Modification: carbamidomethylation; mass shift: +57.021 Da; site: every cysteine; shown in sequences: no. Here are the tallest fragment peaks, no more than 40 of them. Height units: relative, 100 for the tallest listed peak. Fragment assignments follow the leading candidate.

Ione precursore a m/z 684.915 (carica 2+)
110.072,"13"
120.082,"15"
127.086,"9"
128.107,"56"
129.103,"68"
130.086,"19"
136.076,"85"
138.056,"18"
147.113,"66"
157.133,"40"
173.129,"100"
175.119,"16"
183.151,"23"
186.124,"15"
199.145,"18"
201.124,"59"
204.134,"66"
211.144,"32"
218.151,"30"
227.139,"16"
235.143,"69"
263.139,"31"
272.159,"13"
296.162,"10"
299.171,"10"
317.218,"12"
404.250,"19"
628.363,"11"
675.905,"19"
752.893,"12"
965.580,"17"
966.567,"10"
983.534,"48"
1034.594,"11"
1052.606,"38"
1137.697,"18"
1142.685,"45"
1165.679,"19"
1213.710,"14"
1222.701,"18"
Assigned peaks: 147.113 is y1 +K, 204.134 is y2 +G, 317.218 is y3 +L, 404.250 is y4 +S, 1142.685 is y11, 1213.710 is y12 +A, 227.139 is b2 +[Acetyl]-IA, 965.580 is b9, 1052.606 is b10 +S, 1165.679 is b11 +L, 1222.701 is b12 +G, 129.103 is y1-H2O, 130.086 is y1-NH3, 186.124 is y2-H2O, 296.162 is b3-H2O, 1034.594 is b10-H2O, 128.107 is a1, 199.145 is a2, 1137.697 is a11, 675.905 is p-H2O^2, 272.159 is internal ASL
Proposed peptide: [Acetyl]-IASLSRPVVSLGK
Conf.: 0.60
Measured neutral mass: 1367.815 Da

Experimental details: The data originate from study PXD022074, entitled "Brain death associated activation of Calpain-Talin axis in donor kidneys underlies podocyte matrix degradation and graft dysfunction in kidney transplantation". Derived from Homo sapiens. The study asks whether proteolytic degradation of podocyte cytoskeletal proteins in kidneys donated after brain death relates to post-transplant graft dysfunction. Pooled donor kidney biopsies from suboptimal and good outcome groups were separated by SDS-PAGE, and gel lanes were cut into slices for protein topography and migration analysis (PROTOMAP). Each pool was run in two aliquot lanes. Experimental condition: run type: fraction series; material: kidney cortex biopsy, pooled; fraction: gel slice 18. Digested with trypsin. Measured on Q Exactive HF.